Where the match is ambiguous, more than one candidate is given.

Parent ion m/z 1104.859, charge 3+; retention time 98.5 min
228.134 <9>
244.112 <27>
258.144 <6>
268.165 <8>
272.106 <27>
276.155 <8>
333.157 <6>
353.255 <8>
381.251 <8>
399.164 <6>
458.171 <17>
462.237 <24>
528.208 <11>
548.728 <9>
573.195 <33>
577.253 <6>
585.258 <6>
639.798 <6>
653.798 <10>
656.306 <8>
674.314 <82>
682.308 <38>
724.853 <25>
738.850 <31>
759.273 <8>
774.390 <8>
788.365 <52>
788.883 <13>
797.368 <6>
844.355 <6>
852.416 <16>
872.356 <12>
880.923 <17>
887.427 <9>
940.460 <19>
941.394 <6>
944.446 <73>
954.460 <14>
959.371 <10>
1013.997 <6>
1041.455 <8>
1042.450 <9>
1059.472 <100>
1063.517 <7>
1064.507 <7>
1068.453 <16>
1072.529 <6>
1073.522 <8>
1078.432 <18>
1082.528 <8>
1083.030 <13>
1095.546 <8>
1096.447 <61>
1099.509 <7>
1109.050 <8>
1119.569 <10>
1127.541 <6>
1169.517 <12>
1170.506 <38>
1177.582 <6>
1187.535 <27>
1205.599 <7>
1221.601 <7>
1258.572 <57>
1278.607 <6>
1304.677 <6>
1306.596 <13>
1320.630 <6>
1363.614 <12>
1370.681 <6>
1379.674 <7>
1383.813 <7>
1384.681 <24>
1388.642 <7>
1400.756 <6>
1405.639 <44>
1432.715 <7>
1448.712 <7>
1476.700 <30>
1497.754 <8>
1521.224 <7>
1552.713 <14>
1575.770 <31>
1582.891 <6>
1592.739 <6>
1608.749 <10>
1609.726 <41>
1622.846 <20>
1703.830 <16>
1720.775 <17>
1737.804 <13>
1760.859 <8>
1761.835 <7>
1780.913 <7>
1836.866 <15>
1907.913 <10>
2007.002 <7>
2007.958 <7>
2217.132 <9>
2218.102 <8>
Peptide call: PC(pam)GEDWLSHPLGIVQGFFAQN(deam)GVNPDWEK
P(correct): 0.99
Modifications: propionamide on C2 and deamidation on N21
Calculated monoisotopic mass: 3311.5346 Da
Share of listed intensity explained: 78%
From protein: Mini-chromosome maintenance complex-binding protein (MCMBP, Q9BTE3)
Location: 2-30
Taxon: Homo sapiens
Matched peaks:
- internal VQ, 228.134
- a2, 244.112
- y2-18, 258.144
- internal PLG, 268.165
- b2, 272.106
- y2, 276.155
- internal QGF, 333.157
- internal PLGI, 381.251
- internal PDW, 399.164
- b4, 458.171
- y3, 462.237
- internal PDWE, 528.208
- b9(2+), 548.728
- b5, 573.195
- y4, 577.253
- y10-18(2+), 585.258
- b11(2+), 653.798
- y5-18, 656.306
- y5, 674.314
- b12(2+), 682.308
- b13(2+), 738.850
- b6, 759.273
- y6, 788.365
- b15(2+), 852.416
- b7, 872.356
- b16(2+), 880.923
- y7, 887.427
- b8-18, 941.394
- y8, 944.446
- b17(2+), 954.460
- y9-18, 1041.455
- y9-17, 1042.450
- y9, 1059.472
- b19(2+), 1063.517
- a9, 1068.453
- b9-18, 1078.432
- b9, 1096.447
- y20(2+), 1109.050
- b20(2+), 1127.541
- y10-18, 1169.517
- y10-17, 1170.506
- y21(2+), 1177.582
- y10, 1187.535
- y11, 1258.572
- b11, 1306.596
- b12, 1363.614
- y24(2+), 1370.681
- y12, 1405.639
- b13, 1476.700
- y27(2+), 1521.224
- y13, 1552.713
- b14, 1575.770
- y14, 1609.726
- b15, 1703.830
- y15-17, 1720.775
- y15, 1737.804
- b16, 1760.859
- y16, 1836.866
- b17, 1907.913
- y20, 2217.132

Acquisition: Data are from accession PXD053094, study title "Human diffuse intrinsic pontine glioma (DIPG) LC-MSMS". The biological source of the sample is Homo sapiens. Sample details: material: anti-Flag immunoprecipitate from whole-cell lysate; extract: Flag affinity pull-down, SDS-PAGE gel bands. Protein digestion was performed with trypsin. How were the spectra acquired? On Q Exactive HF, using HCD.